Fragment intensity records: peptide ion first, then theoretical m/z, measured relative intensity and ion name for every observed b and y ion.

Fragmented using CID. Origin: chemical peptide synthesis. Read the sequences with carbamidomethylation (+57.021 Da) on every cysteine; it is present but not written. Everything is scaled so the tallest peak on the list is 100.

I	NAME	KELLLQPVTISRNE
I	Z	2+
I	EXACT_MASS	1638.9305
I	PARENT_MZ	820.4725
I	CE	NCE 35
258.145 3 [b2+]; 262.103 1 [y2+]; 371.229 6 [b3+]; 418.204 1 [y3+];
458.248 1 [y8++]; 461.292 1 [b8++]; 484.313 6 [b4+]; 505.237 7 [y4+];
522.278 1 [y9++]; 568.358 1 [b10++]; 597.397 13 [b5+]; 618.321 4 [y5+];
635.362 1 [y11++]; 689.924 3 [b12++]; 719.368 10 [y6+]; 725.456 21 [b6+];
746.946 8 [b13++]; 756.425 4 [y13++]; 818.437 1 [y7+]; 822.508 1 [b7+];
915.489 100 [y8+]; 921.577 5 [b8+]; 1022.624 2 [b9+]; 1043.548 33 [y9+];
1135.708 3 [b10+]; 1156.632 21 [y10+]; 1222.741 1 [b11+]; 1269.716 7 [y11+];
1378.842 1 [b12+]; 1382.800 5 [y12+]; 1492.885 1 [b13+]; 1511.843 2 [y13+]

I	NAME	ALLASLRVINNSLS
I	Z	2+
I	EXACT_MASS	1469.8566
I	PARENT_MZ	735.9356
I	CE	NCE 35
219.134 1 [y2+]; 298.213 9 [b3+]; 306.166 4 [y3+]; 363.237 1 [b7++];
369.250 2 [b4+]; 420.209 5 [y4+]; 456.282 2 [b5+]; 469.313 1 [b9++];
508.298 1 [y9++]; 526.335 2 [b10++]; 534.252 33 [y5+]; 569.366 6 [b6+];
583.356 16 [b11++]; 626.872 89 [b12++]; 643.875 3 [y12++]; 647.336 13 [y6+];
683.414 61 [b13++]; 700.417 2 [y13++]; 725.467 8 [b7+]; 746.404 2 [y7+];
824.535 21 [b8+]; 902.505 7 [y8+]; 937.619 100 [b9+]; 1015.589 3 [y9+];
1051.662 24 [b10+]; 1102.621 4 [y10+]; 1165.705 18 [b11+]; 1173.659 2 [y11+];
1252.737 16 [b12+]; 1286.743 1 [y12+]; 1365.821 1 [b13+]

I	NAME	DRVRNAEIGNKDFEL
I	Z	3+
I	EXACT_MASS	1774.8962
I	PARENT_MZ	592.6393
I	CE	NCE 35
186.106 3 [b3++]; 261.145 8 [y2+]; 264.156 6 [b4++]; 272.135 5 [b2+];
321.178 6 [b5++]; 326.171 4 [y5++]; 356.696 6 [b6++]; 371.204 8 [b3+];
383.193 3 [y6++]; 408.213 13 [y3+]; 421.217 48 [b7++]; 468.245 16 [y8++];
477.759 30 [b8++]; 506.270 37 [b9++]; 523.240 3 [y4+]; 527.305 100 [b4+];
532.767 21 [y9++]; 563.292 51 [b10++]; 568.285 11 [y10++]; 625.307 6 [y11++];
627.339 47 [b11++]; 641.348 7 [b5+]; 651.335 9 [y5+]; 684.853 61 [b12++];
703.357 10 [y12++]; 712.385 8 [b6+]; 758.387 51 [b13++]; 822.399 50 [y7+];
822.908 50 [b14++]; 841.427 19 [b7+]; 935.483 6 [y8+]; 954.512 4 [b8+];
1011.533 1 [b9+]; 1064.526 1 [y9+]; 1125.576 1 [b10+]; 1135.563 1 [y10+];
1249.606 1 [y11+]; 1253.671 1 [b11+]

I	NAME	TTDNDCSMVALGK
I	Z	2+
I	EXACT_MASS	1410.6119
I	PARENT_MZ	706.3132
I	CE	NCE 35
203.103 3 [b2+]; 204.134 20 [y2+]; 317.218 35 [y3+]; 318.130 10 [b3+];
353.202 3 [y7++]; 388.255 87 [y4+]; 432.173 7 [b4+]; 433.217 2 [y8++];
487.324 37 [y5+]; 490.731 2 [y9++]; 547.199 31 [b5+]; 605.266 31 [y11++];
618.364 22 [y6+]; 655.789 15 [y12++]; 705.396 1 [y7+]; 794.262 3 [b7+];
865.427 65 [y8+]; 925.303 12 [b8+]; 980.454 43 [y9+]; 1024.371 25 [b9+];
1094.497 35 [y10+]; 1095.408 31 [b10+]; 1208.492 49 [b11+]; 1209.524 100 [y11+];
1265.514 4 [b12+]; 1310.572 1 [y12+]

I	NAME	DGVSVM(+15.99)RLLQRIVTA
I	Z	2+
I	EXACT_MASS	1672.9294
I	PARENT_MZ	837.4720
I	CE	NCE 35
272.124 1 [b3+]; 290.171 1 [y3+]; 359.156 1 [b4+]; 381.184 1 [b7++];
403.255 1 [y4+]; 437.726 1 [b8++]; 457.295 1 [y8++]; 458.225 1 [b5+];
494.268 1 [b9++]; 535.346 2 [y9++]; 558.298 1 [b10++]; 559.356 2 [y5+];
605.260 1 [b6+]; 636.348 4 [b11++]; 658.398 1 [y11++]; 687.415 2 [y6+];
692.890 1 [b12++]; 701.914 2 [y12++]; 742.424 3 [b13++]; 751.448 2 [y13++];
761.361 7 [b7+]; 779.958 100 [y14++]; 800.499 2 [y7+]; 874.445 1 [b8+];
913.583 3 [y8+]; 987.529 3 [b9+]; 1069.684 1 [y9+]; 1115.588 1 [b10+];
1216.719 1 [y10+]; 1271.689 1 [b11+]; 1315.788 1 [y11+]; 1384.773 1 [b12+];
1402.820 1 [y12+]; 1483.841 1 [b13+]

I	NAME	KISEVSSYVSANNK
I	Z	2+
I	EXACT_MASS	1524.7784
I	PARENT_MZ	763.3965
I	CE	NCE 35
242.186 4 [b2+]; 261.156 5 [y2+]; 329.218 3 [b3+]; 366.200 1 [b7++];
375.199 9 [y3+]; 398.203 1 [y7++]; 446.236 11 [y4+]; 458.261 6 [b4+];
485.235 1 [y9++]; 497.266 1 [b9++]; 533.268 53 [y5+]; 557.329 22 [b5+];
576.301 1 [b11++]; 599.291 3 [y11++]; 632.336 26 [y6+]; 633.322 9 [b12++];
644.361 10 [b6+]; 690.344 4 [b13++]; 699.349 10 [y13++]; 731.393 19 [b7+];
795.400 20 [y7+]; 882.432 33 [y8+]; 894.457 18 [b8+]; 969.464 100 [y9+];
993.525 47 [b9+]; 1068.532 40 [y10+]; 1080.557 11 [b10+]; 1151.594 13 [b11+];
1197.575 12 [y11+]; 1265.637 9 [b12+]; 1284.607 83 [y12+]; 1379.680 6 [b13+];
1397.691 26 [y13+]

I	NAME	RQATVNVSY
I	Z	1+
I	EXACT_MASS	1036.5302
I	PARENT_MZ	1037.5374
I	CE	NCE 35
356.204 7 [b3+]; 368.182 5 [y3+]; 457.252 8 [b4+]; 482.225 2 [y4+];
556.320 26 [b5+]; 581.293 3 [y5+]; 670.363 42 [b6+]; 682.341 6 [y6+];
753.378 4 [y7+]; 769.432 27 [b7+]; 856.464 100 [b8+]; 881.436 7 [y8+]

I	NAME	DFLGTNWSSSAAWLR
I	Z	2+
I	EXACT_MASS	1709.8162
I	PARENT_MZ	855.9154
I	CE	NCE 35
263.103 6 [b2+]; 288.203 35 [y2+]; 376.187 12 [b3+]; 433.208 6 [b4+];
439.230 1 [y8++]; 474.282 79 [y3+]; 532.270 1 [y9++]; 534.256 11 [b5+];
545.319 47 [y4+]; 589.291 2 [y10++]; 616.357 27 [y5+]; 639.815 2 [y11++];
648.299 12 [b6+]; 703.389 31 [y6+]; 790.421 52 [y7+]; 798.402 9 [y14++];
834.378 49 [b7+]; 877.453 100 [y8+]; 921.410 14 [b8+]; 1008.442 7 [b9+];
1063.532 53 [y9+]; 1095.474 6 [b10+]; 1166.511 11 [b11+]; 1177.575 47 [y10+];
1237.548 31 [b12+]; 1278.623 17 [y11+]; 1335.644 42 [y12+]; 1423.628 34 [b13+];
1448.728 3 [y13+]; 1536.712 9 [b14+]

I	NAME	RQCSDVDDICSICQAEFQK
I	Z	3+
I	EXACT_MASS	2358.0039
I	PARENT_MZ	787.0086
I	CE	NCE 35
275.171 7 [y2+]; 276.145 8 [y4++]; 285.167 4 [b2+]; 324.132 4 [b5++];
375.693 11 [y6++]; 422.240 51 [y3+]; 431.180 10 [b7++]; 445.198 10 [b3+];
488.693 14 [b8++]; 512.250 8 [y8++]; 532.230 10 [b4+]; 545.235 52 [b9++];
551.282 58 [y4+]; 555.766 18 [y9++]; 622.320 34 [y5+]; 625.250 31 [b10++];
635.781 31 [y10++]; 647.257 11 [b5+]; 692.323 20 [y11++]; 725.308 44 [b12++];
746.325 46 [b6+]; 749.837 11 [y12++]; 750.378 50 [y6+]; 807.350 4 [y13++];
861.352 27 [b7+]; 869.353 31 [b14++]; 904.872 72 [b15++]; 910.409 60 [y7+];
914.398 18 [y15++]; 969.393 100 [b16++]; 976.379 15 [b8+]; 1023.493 6 [y8+];
1042.927 45 [b17++]; 1089.463 35 [b9+]; 1110.525 19 [y9+]; 1249.494 7 [b10+];
1270.555 20 [y10+]; 1336.526 4 [b11+]; 1449.610 3 [b12+]; 1498.667 2 [y12+]

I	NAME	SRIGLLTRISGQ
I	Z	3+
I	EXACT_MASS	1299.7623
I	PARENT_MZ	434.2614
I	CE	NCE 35
147.076 4 [y1+]; 179.116 1 [b3++]; 204.098 12 [y2+]; 207.627 1 [b4++];
244.140 1 [b2+]; 264.169 1 [b5++]; 280.661 1 [y5++]; 291.130 4 [y3+];
320.711 10 [b6++]; 331.185 6 [y6++]; 357.224 2 [b3+]; 371.235 4 [b7++];
387.727 8 [y7++]; 404.214 4 [y4+]; 444.269 1 [y8++]; 449.285 13 [b8++];
472.780 1 [y9++]; 505.827 23 [b9++]; 527.330 10 [b5+]; 529.322 1 [y10++];
549.343 100 [b10++]; 560.315 3 [y5+]; 577.854 40 [b11++]; 607.372 1 [y11++];
640.414 4 [b6+]; 661.363 11 [y6+]; 741.462 1 [b7+]; 774.447 1 [y7+];
887.531 1 [y8+]; 897.563 1 [b8+]; 1010.647 1 [b9+]

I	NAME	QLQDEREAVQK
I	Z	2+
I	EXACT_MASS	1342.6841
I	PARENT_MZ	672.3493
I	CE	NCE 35
242.150 7 [b2+]; 275.171 31 [y2+]; 365.714 4 [y6++]; 370.208 9 [b3+];
374.240 16 [y3+]; 385.693 1 [b6++]; 430.235 52 [y7++]; 445.277 31 [y4+];
450.215 2 [b7++]; 485.235 22 [b4+]; 487.749 4 [y8++]; 535.267 14 [b9++];
551.778 31 [y9++]; 574.320 12 [y5+]; 599.297 48 [b10++]; 608.320 30 [y10++];
614.278 11 [b5+]; 730.421 35 [y6+]; 770.379 8 [b6+]; 859.463 96 [y7+];
899.422 25 [b7+]; 970.459 33 [b8+]; 974.490 39 [y8+]; 1069.527 100 [b9+];
1102.549 41 [y9+]; 1197.586 48 [b10+]; 1215.633 11 [y10+]

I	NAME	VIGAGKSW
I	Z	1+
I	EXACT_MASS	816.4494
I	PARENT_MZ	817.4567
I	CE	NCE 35
270.181 7 [b3+]; 292.129 2 [y2+]; 341.218 19 [b4+]; 398.240 21 [b5+];
420.224 11 [y3+]; 477.246 14 [y4+]; 526.335 71 [b6+]; 548.283 8 [y5+];
605.304 56 [y6+]; 613.367 100 [b7+]; 718.388 3 [y7+]

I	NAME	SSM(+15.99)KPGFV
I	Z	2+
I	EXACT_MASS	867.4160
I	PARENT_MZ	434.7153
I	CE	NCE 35
175.071 23 [b2+]; 225.604 1 [b4++]; 265.155 4 [y2+]; 274.131 1 [b5++];
274.166 1 [y5++]; 322.107 10 [b3+]; 322.176 10 [y3+]; 347.683 40 [y6++];
376.176 32 [b7++]; 391.199 36 [y7++]; 419.229 29 [y4+]; 450.202 7 [b4+];
547.254 43 [b5+]; 547.324 43 [y5+]; 604.276 4 [b6+]; 694.359 100 [y6+];
751.344 38 [b7+]; 781.391 2 [y7+]